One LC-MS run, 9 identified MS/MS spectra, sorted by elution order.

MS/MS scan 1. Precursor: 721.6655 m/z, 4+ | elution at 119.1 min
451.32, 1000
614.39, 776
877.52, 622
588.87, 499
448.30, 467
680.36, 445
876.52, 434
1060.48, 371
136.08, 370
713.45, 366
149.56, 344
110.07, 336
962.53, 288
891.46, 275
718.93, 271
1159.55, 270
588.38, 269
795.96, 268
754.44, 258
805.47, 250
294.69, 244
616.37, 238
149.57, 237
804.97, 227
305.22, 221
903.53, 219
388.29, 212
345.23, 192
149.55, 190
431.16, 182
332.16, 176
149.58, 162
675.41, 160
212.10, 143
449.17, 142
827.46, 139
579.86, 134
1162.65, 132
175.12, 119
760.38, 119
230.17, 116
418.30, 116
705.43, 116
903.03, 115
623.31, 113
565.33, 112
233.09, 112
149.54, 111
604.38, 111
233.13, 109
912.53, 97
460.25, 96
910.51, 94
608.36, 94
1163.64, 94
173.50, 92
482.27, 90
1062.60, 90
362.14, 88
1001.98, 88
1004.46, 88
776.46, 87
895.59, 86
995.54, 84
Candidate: [TMTpro]-GTK[TMTpro]PPSPYATITVGETSHK[TMTpro]
How sure: almost certain
Assignments: 110.07 = H immonium, 136.08 = Y immonium, 294.69 = y2++, 305.22 = intact tag, 332.16 = internal PYA, 448.30 = b3++, 451.32 = y1+, 579.86 = b6-H2O++, 588.38 = y2+, 588.87 = b6++, 675.41 = y3+, 718.93 = b8++, 754.44 = b9++, 776.46 = y4+, 795.96 = b10-H2O++, 804.97 = b10++, 805.47 = b10++ isotope, 895.59 = b3+, 903.03 = b12-H2O++, 903.53 = b12-NH3++, 962.53 = y6+, 1162.65 = y8+

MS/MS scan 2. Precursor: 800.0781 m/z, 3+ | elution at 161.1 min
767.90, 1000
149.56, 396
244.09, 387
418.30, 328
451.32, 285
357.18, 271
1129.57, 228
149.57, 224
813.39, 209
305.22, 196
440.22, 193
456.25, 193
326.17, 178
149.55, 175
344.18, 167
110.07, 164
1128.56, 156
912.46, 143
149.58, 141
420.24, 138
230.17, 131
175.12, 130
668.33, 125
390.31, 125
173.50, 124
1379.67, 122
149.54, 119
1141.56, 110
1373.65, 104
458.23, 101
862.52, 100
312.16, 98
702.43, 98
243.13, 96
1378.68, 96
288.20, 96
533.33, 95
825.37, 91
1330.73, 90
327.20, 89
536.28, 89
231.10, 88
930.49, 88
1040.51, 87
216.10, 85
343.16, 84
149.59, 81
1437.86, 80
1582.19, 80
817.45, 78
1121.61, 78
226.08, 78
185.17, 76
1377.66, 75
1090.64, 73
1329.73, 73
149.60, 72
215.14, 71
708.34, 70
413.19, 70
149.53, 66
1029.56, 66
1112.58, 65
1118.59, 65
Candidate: [TMTpro]-IPEDGGGVDLTQVGHDELSR
How sure: highly likely
Assignments: 110.07 = H immonium, 175.12 = y1+, 305.22 = intact tag, 390.31 = a1+, 418.30 = b1+, 813.39 = y7+, 912.46 = y8+, 930.49 = b7+, 1029.56 = b8+, 1040.51 = y9+, 1141.56 = y10+

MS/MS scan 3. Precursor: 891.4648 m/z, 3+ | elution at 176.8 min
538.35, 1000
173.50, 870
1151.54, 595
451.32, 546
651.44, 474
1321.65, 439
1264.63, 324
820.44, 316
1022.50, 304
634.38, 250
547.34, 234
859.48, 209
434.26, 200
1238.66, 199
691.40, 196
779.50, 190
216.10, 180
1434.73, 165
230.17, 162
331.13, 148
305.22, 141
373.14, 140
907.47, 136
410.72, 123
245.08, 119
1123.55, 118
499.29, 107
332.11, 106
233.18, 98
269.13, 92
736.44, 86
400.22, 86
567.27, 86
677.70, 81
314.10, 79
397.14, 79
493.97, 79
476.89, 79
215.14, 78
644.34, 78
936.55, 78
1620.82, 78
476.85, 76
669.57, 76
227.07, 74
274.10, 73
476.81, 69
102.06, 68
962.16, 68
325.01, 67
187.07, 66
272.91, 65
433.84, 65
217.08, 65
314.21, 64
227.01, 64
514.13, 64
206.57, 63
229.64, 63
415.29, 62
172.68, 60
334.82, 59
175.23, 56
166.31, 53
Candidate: [TMTpro]-ELSGESDELGISQDEQLSK[TMTpro]
How sure: almost certain
Assignments: 102.06 = E immonium, 187.07 = internal GE, 216.10 = internal SQ, 217.08 = internal ES, 227.07 = internal DE-H2O, 245.08 = internal DE, 274.10 = internal SGE, 305.22 = intact tag, 314.10 = internal ESD-H2O, 331.13 = internal SQD, 332.11 = internal ESD, 373.14 = internal QDE, 434.26 = b1+, 451.32 = y1+, 538.35 = y2+, 547.34 = b2+, 634.38 = b3+, 651.44 = y3+, 691.40 = b4+, 779.50 = y4+, 820.44 = b5+, 907.47 = b6+, 1022.50 = b7+, 1123.55 = a8+, 1151.54 = b8+, 1238.66 = y8+, 1264.63 = b9+, 1321.65 = b10+, 1434.73 = b11+

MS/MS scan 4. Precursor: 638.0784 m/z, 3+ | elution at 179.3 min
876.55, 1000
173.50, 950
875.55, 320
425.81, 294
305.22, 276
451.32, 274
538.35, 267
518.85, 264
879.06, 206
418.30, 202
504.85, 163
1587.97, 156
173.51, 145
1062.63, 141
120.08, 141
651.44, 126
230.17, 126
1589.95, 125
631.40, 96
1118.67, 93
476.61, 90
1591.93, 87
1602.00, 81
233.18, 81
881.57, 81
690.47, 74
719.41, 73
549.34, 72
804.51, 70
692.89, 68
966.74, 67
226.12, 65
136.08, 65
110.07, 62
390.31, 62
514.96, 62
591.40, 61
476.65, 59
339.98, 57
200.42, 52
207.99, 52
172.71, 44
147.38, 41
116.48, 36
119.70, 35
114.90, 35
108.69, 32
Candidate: [TMTpro]-LK[TMTpro]WPQLSK[TMTpro]
How sure: almost certain
Assignments: 305.22 = intact tag, 390.31 = a1+, 418.30 = b1+, 425.81 = b2++, 451.32 = y1+, 518.85 = b3++, 538.35 = y2+, 631.40 = b5++, 651.44 = y3+, 876.55 = y5+, 1062.63 = y6+

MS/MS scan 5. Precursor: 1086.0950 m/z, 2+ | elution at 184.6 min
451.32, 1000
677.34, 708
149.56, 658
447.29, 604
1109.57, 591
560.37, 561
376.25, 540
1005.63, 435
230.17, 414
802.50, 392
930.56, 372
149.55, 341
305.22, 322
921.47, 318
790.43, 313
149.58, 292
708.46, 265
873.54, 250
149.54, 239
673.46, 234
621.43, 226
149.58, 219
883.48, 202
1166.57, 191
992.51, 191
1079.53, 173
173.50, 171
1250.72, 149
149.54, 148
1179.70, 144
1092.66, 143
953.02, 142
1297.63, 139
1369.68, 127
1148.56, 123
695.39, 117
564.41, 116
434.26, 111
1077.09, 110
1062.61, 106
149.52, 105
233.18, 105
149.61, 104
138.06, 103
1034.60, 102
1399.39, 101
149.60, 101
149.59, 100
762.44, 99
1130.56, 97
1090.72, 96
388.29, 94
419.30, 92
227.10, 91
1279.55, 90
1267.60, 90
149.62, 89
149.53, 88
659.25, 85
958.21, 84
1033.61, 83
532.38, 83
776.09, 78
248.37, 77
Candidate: [TMTpro]-EQDIMASSPSLSGIK[TMTpro]
How sure: almost certain
Assignments: 305.22 = intact tag, 434.26 = b1+, 451.32 = y1+, 564.41 = y2+, 621.43 = y3+, 677.34 = b3+, 708.46 = y4+, 762.44 = a4+, 790.43 = b4+, 921.47 = b5+, 992.51 = b6+, 1005.63 = y7+, 1077.09 = p-H2O++, 1079.53 = b7+, 1092.66 = y8+, 1148.56 = b8-H2O+, 1166.57 = b8+, 1179.70 = y9+, 1250.72 = y10+
Likely interfering peptide: [TMTpro]-AALLEAGMPESTEDK[TMTpro] (2+), giving 447.29 = b2+, 560.37 = b3+, 673.46 = b4+, 695.39 = y3+, 802.50 = b5+, 873.54 = b6+, 883.48 = y5+, 930.56 = b7+, 1109.57 = y7+, 1297.63 = y9+

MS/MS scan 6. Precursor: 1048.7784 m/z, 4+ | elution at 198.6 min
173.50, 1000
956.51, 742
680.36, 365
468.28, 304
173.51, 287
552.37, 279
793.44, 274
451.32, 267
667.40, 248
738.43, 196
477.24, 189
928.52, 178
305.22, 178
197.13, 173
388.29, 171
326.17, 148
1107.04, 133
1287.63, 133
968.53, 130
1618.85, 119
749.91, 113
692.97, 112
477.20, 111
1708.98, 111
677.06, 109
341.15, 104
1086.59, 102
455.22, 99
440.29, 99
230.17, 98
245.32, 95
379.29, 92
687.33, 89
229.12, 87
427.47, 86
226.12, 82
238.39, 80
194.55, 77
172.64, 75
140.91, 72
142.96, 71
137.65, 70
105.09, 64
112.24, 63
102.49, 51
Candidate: [TMTpro]-YPDLYPQDEEEEEEAK[TMTpro]PVEPVEETADTK[TMTpro]
How sure: highly likely
Assignments: 197.13 = internal PV, 226.12 = internal PQ, 229.12 = internal DL, 305.22 = intact tag, 326.17 = internal PDL, 341.15 = internal PQD, 440.29 = a1+, 451.32 = y1+, 455.22 = internal EPVE, 468.28 = b1+, 552.37 = y2+, 667.40 = y3+, 680.36 = b3+, 738.43 = y4+, 793.44 = b4+, 928.52 = a5+, 956.51 = b5+, 968.53 = y6+, 1287.63 = b16++, 1618.85 = y12+

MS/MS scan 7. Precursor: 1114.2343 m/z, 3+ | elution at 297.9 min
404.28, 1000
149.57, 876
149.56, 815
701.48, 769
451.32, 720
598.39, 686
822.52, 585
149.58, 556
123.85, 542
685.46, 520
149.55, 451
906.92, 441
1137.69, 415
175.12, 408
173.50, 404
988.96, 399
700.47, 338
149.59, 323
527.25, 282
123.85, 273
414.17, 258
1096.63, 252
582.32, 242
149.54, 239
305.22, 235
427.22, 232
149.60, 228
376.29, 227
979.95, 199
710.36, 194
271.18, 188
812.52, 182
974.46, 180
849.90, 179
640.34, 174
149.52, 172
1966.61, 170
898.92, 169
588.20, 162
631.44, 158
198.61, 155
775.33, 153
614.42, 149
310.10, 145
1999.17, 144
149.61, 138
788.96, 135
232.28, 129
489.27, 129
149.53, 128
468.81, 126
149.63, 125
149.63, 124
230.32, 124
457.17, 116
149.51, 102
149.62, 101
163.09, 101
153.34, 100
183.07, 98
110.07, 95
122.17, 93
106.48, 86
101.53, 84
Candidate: [TMTpro]-VPLAHPEDMDSSDNYVEPLDTIFK[TMTpro]
How sure: highly likely
Assignments: 110.07 = H immonium, 305.22 = intact tag, 376.29 = a1+, 404.28 = b1+, 427.22 = internal PLDT, 451.32 = y1+, 582.32 = b8++, 588.20 = internal PEDMD, 598.39 = y2+, 614.42 = b3+, 685.46 = b4+, 812.52 = y4+, 822.52 = b5+, 849.90 = b13++, 906.92 = b14++, 979.95 = b15-NH3++, 1137.69 = y7+

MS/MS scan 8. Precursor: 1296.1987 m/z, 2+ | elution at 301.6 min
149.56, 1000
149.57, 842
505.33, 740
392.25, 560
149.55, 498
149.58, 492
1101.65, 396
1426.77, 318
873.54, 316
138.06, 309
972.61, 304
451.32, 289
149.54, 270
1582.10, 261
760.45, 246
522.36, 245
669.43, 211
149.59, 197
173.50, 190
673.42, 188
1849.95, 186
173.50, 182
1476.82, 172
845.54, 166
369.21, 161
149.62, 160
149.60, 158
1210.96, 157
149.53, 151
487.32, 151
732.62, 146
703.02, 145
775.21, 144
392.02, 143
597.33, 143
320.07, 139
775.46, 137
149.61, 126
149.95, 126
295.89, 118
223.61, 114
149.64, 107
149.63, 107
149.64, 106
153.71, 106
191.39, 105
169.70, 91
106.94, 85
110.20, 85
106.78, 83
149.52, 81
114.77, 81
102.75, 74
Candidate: [TMTpro]-SLPASLVEPDFVM[Oxidation]TDFAK[TMTpro]
How sure: almost certain
Assignments: 369.21 = internal LPAS, 392.25 = b1+, 451.32 = y1+, 487.32 = b2-H2O+, 505.33 = b2+, 522.36 = y2+, 597.33 = internal PASLVE, 669.43 = y3+, 673.42 = b4+, 760.45 = b5+, 873.54 = b6+, 972.61 = b7+, 1101.65 = b8+

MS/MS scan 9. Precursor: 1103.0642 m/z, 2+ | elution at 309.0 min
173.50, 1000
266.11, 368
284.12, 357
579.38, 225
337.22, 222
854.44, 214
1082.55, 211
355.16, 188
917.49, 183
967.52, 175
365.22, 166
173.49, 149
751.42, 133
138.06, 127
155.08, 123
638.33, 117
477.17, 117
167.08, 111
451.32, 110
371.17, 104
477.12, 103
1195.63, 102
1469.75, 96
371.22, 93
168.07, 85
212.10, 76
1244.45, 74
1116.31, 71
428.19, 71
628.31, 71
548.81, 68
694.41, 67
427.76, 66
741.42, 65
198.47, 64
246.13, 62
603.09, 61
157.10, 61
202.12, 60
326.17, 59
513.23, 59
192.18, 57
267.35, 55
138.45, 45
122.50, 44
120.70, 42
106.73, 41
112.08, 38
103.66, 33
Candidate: [Acetyl]-GTTAPGPIC[Carbamidomethyl]LLDLC[Carbamidomethyl]DQK[TMTpro]
How sure: highly likely
Assignments: 284.12 = b3-H2O+, 355.16 = b4-H2O+, 365.22 = internal PGPI, 371.17 = internal PIC[Carbamidomethyl], 428.19 = internal GPIC[Carbamidomethyl], 451.32 = y1+, 579.38 = y2+, 638.33 = internal PGPIC[Carbamidomethyl]L, 694.41 = y3+, 854.44 = y4+, 967.52 = y5+, 1082.55 = y6+, 1195.63 = y7+

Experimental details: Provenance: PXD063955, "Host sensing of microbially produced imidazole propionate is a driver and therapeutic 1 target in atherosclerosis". Derived from Mus musculus. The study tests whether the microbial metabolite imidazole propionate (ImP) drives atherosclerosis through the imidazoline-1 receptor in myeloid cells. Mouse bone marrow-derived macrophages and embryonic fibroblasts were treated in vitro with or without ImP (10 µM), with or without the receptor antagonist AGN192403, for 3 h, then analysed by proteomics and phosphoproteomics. Proteins were cut into peptides with trypsin. Mass spectrometer Orbitrap Fusion, fragmentation HCD.